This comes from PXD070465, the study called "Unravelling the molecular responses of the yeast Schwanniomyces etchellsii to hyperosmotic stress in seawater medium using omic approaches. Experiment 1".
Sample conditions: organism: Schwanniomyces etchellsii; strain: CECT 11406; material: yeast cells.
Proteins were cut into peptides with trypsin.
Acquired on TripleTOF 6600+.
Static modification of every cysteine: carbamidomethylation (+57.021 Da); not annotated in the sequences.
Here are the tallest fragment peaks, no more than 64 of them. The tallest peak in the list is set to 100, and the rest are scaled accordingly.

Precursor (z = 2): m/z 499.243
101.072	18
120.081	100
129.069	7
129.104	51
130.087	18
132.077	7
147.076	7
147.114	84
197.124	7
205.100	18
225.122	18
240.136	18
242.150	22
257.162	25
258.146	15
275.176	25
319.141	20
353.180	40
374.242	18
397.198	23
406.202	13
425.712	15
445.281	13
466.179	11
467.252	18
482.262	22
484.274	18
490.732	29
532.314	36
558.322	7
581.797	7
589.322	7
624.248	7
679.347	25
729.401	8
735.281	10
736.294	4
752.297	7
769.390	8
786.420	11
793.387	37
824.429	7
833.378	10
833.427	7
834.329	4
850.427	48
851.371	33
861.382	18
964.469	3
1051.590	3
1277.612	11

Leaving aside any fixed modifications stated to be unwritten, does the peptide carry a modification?
Yes, namely oxidation on M4.

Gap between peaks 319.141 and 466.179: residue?
A gap of 147.038 fits methionine (M) with oxidation, residue mass 147.035.

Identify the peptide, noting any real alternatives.
- FGNM[+15.9949]SAQVK [99%]

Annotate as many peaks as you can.
imm Q 101.072; imm F 120.081; y1-H2O+ 129.104; y1-NH3+ 130.087; y1+ 147.114; b2+ 205.100; y5-NH3++ 258.146; b3+ 319.141; y3+ 374.242; y7++ 397.198; y8++ 425.712; y4+ 445.281; b4+ 466.179; prec-NH3++ 490.732; y5+ 532.314; b6+ 624.248; y6+ 679.347; b7-NH3+ 735.281; b7+ 752.297; y8-CH4SO+ 786.420; y7+ 793.387; y8-NH3+ 833.378; y8+ 850.427; b8+ 851.371

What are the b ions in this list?
b2, b3, b4, b6, b7 and b8.

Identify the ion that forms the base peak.
The ion imm F accounts for m/z 120.081: the immonium ion of phenylalanine.